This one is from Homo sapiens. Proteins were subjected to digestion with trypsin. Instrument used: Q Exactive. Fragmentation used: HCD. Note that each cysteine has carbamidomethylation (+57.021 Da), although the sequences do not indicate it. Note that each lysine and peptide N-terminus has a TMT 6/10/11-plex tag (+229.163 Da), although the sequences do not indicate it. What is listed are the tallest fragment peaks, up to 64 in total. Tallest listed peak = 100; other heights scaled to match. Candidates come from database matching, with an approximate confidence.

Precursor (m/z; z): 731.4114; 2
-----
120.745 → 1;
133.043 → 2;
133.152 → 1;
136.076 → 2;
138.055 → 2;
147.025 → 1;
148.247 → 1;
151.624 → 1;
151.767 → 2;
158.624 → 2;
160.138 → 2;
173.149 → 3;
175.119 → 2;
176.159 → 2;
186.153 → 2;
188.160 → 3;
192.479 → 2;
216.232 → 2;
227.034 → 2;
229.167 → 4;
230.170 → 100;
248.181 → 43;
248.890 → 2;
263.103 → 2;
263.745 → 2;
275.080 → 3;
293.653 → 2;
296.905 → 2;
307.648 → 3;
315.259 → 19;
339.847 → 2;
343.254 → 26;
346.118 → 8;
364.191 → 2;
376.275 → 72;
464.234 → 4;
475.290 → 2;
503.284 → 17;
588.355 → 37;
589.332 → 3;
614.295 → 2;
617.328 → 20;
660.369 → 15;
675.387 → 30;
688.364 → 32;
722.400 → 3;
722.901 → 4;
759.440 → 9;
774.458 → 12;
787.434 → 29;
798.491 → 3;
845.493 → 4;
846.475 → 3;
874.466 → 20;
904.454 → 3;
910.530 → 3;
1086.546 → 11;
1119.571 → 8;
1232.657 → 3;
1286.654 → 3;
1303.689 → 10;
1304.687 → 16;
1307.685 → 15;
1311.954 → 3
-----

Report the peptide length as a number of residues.
9 residues in total.

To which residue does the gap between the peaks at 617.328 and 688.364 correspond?
It works out to 71.036, which fits alanine (A) (residue mass 71.037).

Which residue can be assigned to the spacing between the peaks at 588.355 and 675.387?
Here the gap is 87.032, a match for serine (S) with its residue mass of 87.032.

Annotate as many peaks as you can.
376.28 = y1 | 588.36 = y3 | 675.39 = y4 | 774.46 = y5 | 845.49 = y6 | 1119.57 = y8 | 343.25 = b1 | 503.28 = b2 | 617.33 = b3 | 688.36 = b4 | 787.43 = b5 | 874.47 = b6 | 1086.55 = b8 | 315.26 = a1 | 475.29 = a2 | 589.33 = a3 | 660.37 = a4 | 759.44 = a5 | 846.48 = a6 | 722.40 = prec-H2O 2+ | 722.90 = prec-NH3 2+ | 275.08 = internal CN | 346.12 = internal CNA | 133.04 = C(cam) immonium | 230.17 = tag ion

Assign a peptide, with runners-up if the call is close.
  ICNAVSPDK [0.99]

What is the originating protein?
Bifunctional methylenetetrahydrofolate dehydrogenase/cyclohydrolase, mitochondrial (MTHFD2, P13995), residues 144 to 152.